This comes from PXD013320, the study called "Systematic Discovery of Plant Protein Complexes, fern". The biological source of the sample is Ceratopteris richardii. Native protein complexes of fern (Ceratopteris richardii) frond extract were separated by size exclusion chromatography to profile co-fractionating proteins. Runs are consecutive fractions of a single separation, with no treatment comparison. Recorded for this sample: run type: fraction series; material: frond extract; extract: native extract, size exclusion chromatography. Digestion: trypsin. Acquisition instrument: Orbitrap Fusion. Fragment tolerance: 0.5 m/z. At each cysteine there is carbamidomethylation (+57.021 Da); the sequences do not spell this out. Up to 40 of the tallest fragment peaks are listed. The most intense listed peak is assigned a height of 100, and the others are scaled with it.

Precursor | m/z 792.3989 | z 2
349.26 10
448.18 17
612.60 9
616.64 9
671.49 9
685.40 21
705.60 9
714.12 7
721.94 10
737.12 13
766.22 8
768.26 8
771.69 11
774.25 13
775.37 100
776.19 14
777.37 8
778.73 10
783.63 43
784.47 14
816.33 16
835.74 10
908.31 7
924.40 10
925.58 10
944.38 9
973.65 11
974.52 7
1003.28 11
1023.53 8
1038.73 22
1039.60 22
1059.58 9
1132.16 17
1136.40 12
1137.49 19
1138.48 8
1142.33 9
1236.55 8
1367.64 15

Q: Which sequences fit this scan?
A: {"ITFYQDRPDVMAK": "99%"}

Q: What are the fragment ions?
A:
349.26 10 y(3)
448.18 17 y(4)
612.60 9 unknown
616.64 9 unknown
671.49 9 unknown
685.40 21 y(11)^2
705.60 9 unknown
714.12 7 unknown
721.94 10 unknown
737.12 13 unknown
766.22 8 unknown
768.26 8 b(6)
771.69 11 unknown
774.25 13 unknown
775.37 100 unknown
776.19 14 unknown
777.37 8 unknown
778.73 10 unknown
783.63 43 prec-H2O^2
784.47 14 unknown
816.33 16 y(7)
835.74 10 unknown
908.31 7 unknown
924.40 10 b(7)
925.58 10 unknown
944.38 9 unknown
973.65 11 unknown
974.52 7 unknown
1003.28 11 unknown
1023.53 8 unknown
1038.73 22 unknown
1039.60 22 unknown
1059.58 9 y(9)
1132.16 17 unknown
1136.40 12 b(9)
1137.49 19 unknown
1138.48 8 unknown
1142.33 9 unknown
1236.55 8 unknown
1367.64 15 unknown

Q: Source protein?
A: Puromycin-sensitive aminopeptidase (KP509_03G019600, A0A8T2UXW5), residues 245 to 257 (shared; other genes: 1).